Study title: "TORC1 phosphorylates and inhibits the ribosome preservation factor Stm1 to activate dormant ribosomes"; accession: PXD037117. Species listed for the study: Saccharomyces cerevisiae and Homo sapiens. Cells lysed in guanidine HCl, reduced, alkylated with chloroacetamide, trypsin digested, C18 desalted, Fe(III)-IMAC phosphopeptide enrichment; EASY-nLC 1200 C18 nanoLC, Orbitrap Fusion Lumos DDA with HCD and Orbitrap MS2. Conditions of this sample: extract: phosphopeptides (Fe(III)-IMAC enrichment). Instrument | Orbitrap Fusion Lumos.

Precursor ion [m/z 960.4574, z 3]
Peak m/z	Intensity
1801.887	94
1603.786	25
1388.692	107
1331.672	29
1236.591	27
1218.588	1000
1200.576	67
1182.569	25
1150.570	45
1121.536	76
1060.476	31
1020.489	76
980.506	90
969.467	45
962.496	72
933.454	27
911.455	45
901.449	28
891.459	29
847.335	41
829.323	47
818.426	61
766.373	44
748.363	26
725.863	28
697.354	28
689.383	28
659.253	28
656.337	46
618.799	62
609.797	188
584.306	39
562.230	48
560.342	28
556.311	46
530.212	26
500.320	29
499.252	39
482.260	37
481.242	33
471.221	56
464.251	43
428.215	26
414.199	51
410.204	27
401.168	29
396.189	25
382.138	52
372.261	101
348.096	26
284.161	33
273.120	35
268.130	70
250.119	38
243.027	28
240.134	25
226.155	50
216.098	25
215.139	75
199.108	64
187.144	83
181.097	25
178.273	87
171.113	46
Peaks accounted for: 372.261 (y3 +PKK) | 560.342 (y5 +ST) | 689.383 (y6 +E) | 818.426 (y7 +E) | 933.454 (y8 +D) | 1020.489 (y9 +S) | 1121.536 (y10 +T) | 1218.588 (y11 +P) | 609.797 (y11^2) | 1331.672 (y12 +I) | 1388.692 (y13 +G) | 1603.786 (y15 +SQ) | 1801.887 (y17 +PT) | 901.449 (y17^2) | 1150.570 (y23^2) | 215.139 (b2 +TL) | 382.138 (b3 +S[+79.9663]) | 1200.576 (y11-18) | 284.161 (b3-98) | 482.260 (b5-98) | 562.230 (b5-18) | 980.506 (b11-98) | 1060.476 (b11-18) | 187.144 (a2) | 171.113 (internal GI) | 181.097 (internal PT-18) | 199.108 (internal PT) | 216.098 (internal SQ) | 226.155 (internal PK) | 273.120 (internal SQG) | 401.168 (internal PTSD) | 414.199 (internal PTSQ) | 428.215 (internal PASAT) | 471.221 (internal PTSQG) | 499.252 (internal PASATA) | 530.212 (internal PTSDE) | 584.306 (internal PTSQGI) | 659.253 (internal PTSDEE)
Proposed peptides:
  TLS[+79.9663]PTPASATAPTSQGIPTSDEESTPKK (95%)
Explained intensity: 74%; Bonds covered: 15 of 27; Precursor neutral mass: 2878.350 Da; Order taken from the database: T1-L2, P4-T5, P6-A11, P12-T13, S14-Q15, S24-T25, P26-K28